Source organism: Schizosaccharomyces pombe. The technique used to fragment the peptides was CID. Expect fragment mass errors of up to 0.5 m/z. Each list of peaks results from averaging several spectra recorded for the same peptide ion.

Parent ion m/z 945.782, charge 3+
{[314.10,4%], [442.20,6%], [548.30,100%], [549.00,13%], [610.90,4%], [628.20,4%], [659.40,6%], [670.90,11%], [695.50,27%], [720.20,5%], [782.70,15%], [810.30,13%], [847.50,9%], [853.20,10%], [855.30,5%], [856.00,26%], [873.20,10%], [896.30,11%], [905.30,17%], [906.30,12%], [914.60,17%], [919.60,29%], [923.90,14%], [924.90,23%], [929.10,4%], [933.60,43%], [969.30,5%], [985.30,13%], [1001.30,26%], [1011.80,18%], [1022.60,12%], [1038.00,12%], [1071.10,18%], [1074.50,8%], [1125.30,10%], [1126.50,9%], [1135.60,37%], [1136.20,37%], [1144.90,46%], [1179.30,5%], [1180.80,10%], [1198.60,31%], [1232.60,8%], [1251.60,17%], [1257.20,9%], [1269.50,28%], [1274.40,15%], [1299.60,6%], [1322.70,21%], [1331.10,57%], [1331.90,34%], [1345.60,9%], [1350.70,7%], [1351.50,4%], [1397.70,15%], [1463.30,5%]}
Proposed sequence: TDFAQYM(ox)VLLAQELANDNSM(ox)PYIR [fairly high]
PTMs: oxidation on M7 and oxidation on M20 | Chemical formula: C124H191N31O41S2 | Theoretical neutral mass: 2834.3255 Da | Explained intensity: 47% | Backbone bonds with an ion: 10 of 23
Explained peaks:
y4	548.30
y5	695.50
y7	896.30
y9	1125.30
y12++	720.20
b7	873.20
b10	1198.60
b11	1269.50
b12	1397.70
b15++	856.00
b19++	1071.10
b20++	1144.90
b22++	1274.40
b23++	1331.10
b7-H2O	855.30
b11-H2O	1251.60
b20-H2O++	1135.60